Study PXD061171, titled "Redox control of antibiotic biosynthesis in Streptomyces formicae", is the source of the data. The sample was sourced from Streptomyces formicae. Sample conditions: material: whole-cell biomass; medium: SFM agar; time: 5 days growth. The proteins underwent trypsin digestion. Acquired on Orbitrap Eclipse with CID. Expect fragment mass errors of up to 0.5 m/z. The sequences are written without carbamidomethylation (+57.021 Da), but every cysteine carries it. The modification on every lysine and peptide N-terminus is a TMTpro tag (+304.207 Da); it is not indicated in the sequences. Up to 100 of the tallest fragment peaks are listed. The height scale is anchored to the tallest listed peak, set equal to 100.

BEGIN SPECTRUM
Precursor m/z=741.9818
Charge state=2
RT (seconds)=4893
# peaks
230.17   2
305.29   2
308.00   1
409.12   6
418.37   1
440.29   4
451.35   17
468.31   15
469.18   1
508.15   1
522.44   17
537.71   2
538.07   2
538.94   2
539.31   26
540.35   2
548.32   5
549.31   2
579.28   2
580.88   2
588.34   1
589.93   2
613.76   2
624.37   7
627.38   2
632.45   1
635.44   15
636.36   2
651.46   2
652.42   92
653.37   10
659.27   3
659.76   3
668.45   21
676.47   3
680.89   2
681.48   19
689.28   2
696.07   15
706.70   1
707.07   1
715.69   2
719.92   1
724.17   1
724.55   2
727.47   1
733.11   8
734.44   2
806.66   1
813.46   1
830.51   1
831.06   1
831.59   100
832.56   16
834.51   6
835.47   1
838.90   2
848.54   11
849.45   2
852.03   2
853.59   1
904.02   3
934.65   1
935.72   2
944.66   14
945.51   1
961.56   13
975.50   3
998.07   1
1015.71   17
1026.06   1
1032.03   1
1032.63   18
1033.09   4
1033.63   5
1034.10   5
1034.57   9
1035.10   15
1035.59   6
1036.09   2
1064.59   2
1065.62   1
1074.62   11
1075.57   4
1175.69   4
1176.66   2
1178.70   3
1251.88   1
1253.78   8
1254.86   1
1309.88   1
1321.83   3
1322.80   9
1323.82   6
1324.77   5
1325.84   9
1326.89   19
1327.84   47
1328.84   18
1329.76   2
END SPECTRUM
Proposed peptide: YALPVLAK
How sure: 99%
PTMs: only the fixed ones
Precursor mass error: +1.6 ppm
Matched intensity: 54%
Backbone bonds with an ion: 7 of 7
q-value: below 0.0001
Precursor neutral mass: 1481.949 Da
Order taken from the database: none
Interpreted peaks:
y1	451.35
y2	522.44
y3	635.44
y4	734.44
y5	831.59
y6	944.66
y7	1015.71
b1	468.31
b2	539.31
b3	652.42
b5	848.54
b6	961.56
b7	1032.63
a1	440.29
a3	624.37
parent-H2O^2+	733.11
b1 isotope	469.18
b2 isotope	540.35
y3 isotope	636.36
b3 isotope	653.37
y5 isotope	832.56
b5 isotope	849.45
y6 isotope	945.51